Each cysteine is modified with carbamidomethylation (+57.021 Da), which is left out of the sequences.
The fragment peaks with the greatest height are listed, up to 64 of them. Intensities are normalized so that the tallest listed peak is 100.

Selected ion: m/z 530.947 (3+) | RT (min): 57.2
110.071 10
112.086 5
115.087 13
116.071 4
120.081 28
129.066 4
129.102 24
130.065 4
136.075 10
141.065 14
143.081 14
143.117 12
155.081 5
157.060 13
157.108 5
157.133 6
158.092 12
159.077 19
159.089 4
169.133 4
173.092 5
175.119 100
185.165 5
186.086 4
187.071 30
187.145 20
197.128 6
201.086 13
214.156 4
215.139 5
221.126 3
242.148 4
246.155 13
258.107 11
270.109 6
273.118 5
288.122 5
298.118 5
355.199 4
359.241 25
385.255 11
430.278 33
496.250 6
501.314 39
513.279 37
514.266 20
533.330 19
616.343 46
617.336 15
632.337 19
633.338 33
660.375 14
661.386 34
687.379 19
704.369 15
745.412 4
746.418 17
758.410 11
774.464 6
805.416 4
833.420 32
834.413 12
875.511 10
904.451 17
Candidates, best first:
1) LDRTFAEAADAALAR - secure, 99%
PTMs: none
Molecular formula: C68H111N21O23
Calculated monoisotopic mass: 1589.8162 Da
Neutral mass: 1589.819 Da
Residues whose order the peaks leave open: L1-F5
Fragment matches: 112.086 = immonium R-NH3; 115.087 = internal AA-CO; 120.081 = immonium F; 143.081 = internal AA; 157.108 = y1-H2O; 158.092 = y1-NH3; 159.077 = internal AD-CO; 173.092 = internal AE-CO; 175.119 = y1; 187.071 = internal AD; 201.086 = internal AE; 246.155 = y2; 258.107 = internal AAD; 359.241 = y3; 430.278 = y4; 501.314 = y5; 616.343 = y6; 633.338 = b5; 687.379 = y7; 704.369 = b6; 758.410 = y8; 805.416 = a7; 833.420 = b7; 904.451 = b8

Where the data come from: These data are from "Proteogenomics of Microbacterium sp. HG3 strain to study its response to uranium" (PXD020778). Sample source (organism): Microbacterium sp. Sample conditions: strain: HG3. Proteolysis was carried out with trypsin. Source instrument: Q Exactive HF.